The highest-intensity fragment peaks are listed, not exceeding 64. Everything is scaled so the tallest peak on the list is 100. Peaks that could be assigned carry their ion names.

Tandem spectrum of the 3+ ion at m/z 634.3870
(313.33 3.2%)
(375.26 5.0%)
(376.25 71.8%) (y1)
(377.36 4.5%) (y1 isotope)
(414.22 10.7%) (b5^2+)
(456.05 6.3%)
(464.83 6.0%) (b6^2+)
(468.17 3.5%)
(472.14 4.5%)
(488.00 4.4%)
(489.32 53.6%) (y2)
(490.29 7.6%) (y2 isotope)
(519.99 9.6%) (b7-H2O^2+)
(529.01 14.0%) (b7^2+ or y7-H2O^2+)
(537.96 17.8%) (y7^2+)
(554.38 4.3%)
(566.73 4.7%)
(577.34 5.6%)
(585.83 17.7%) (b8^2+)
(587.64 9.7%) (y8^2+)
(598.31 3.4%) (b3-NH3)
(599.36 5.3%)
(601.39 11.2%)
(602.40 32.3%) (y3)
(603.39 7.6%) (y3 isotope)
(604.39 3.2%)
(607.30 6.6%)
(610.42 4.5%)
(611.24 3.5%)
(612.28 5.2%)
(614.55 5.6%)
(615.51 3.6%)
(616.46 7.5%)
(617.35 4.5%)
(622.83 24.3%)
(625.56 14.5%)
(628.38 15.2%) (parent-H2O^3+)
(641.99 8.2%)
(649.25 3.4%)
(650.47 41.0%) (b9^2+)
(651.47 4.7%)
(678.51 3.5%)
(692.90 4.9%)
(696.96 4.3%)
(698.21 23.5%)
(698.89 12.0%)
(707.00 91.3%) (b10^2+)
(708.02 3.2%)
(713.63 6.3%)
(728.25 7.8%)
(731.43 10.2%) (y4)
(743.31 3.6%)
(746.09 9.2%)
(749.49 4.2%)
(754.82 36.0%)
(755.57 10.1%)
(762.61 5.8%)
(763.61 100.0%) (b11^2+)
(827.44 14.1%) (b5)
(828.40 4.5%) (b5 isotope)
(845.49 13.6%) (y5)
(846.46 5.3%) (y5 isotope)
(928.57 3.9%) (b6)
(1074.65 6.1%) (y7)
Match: (+229.16)-KQELVTQNELLK(+229.16) - low, 55% or K(+229.16)QELVTQNELLK(+229.16) - low, 40%
Localization is not certain.
Source protein: TNFAIP3-interacting protein 1 (TNIP1, Q15025)
Location: 452-463
Organism: Homo sapiens
Precursor neutral mass: 1900.139 Da

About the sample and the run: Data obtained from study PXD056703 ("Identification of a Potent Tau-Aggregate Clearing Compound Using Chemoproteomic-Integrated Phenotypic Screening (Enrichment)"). This sample is of Homo sapiens origin. Conditions of this sample: strain: SH-SY5Y; material: cell lysate; extract: streptavidin enrichment of probe-labelled proteins. Proteolysis was carried out with trypsin. Fragment spectra were generated by CID and measured on Orbitrap Fusion Lumos. Fragment masses are of low resolution, good to about 0.5 m/z.